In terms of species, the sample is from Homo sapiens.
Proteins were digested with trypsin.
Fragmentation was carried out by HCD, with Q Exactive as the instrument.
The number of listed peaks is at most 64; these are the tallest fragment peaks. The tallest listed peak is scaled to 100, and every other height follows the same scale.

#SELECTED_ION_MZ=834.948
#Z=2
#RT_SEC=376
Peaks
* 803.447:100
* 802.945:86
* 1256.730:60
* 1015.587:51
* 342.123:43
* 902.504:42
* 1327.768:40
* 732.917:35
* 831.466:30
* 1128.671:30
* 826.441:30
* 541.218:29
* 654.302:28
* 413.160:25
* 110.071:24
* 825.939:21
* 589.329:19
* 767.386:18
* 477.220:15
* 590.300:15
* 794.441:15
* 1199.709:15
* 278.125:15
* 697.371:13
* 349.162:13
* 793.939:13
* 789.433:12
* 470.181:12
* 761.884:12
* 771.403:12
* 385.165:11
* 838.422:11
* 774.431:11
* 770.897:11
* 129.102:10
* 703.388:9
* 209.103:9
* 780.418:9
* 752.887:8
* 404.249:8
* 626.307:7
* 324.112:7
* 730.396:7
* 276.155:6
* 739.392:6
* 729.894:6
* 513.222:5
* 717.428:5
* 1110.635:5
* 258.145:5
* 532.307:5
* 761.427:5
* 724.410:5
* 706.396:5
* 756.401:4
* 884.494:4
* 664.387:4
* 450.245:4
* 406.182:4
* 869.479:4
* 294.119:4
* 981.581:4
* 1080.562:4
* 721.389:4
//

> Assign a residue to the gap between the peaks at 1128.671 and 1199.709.
Gap 71.038: alanine (A), residue mass 71.037.

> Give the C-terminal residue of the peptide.
Lysine, K.

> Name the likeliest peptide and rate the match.
M[Oxidation]GHAGAIIAGGKGGAKEK
Match confidence: almost certain

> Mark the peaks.
- 110.071: imm. H
- 129.102: y1-H2O
- 209.103: internal-HA
- 258.145: y2-H2O
- 276.155: y2
- 278.125: b3-CH4SO
- 324.112: b3-H2O
- 342.123: b3
- 349.162: b4-CH4SO
- 385.165: a4
- 404.249: y3
- 406.182: b5-CH4SO
- 413.160: b4
- 470.181: b5
- 477.220: b6-CH4SO
- 513.222: a6
- 532.307: y5
- 541.218: b6
- 589.329: y6
- 590.300: b7-CH4SO
- 626.307: a7
- 654.302: b7
- 664.387: y15++
- 697.371: b16++
- 703.388: b8-CH4SO
- 717.428: y7
- 724.410: y16-NH3++
- 732.917: y16++
- 739.392: a8
- 752.887: b17-H2O++
- 761.427: y17++
- 767.386: b8
- 802.945: precursor-CH4SO++
- 803.447: precursor-CH4SO++ isotope
- 825.939: precursor-H2O++
- 826.441: precursor-H2O++ isotope
- 831.466: y9
- 838.422: b9
- 884.494: y10-H2O
- 902.504: y10
- 1015.587: y11
- 1080.562: b12
- 1128.671: y12
- 1199.709: y13
- 1256.730: y14
- 1327.768: y15

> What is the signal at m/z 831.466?
The peak at m/z 831.466 is the ion y9, which here means the last 9 residues (GGKGGAKEK), charge 1+.

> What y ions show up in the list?
y2, y3, y5, y6, y7, y9, y10, y11, y12, y13, y14, y15, y16 and y17.

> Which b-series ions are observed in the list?
b3, b4, b5, b6, b7, b8, b9, b12 and b16.

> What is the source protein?
Succinate--CoA ligase [ADP/GDP-forming] subunit alpha, mitochondrial (SUCLG1, P53597), residues 297 to 314.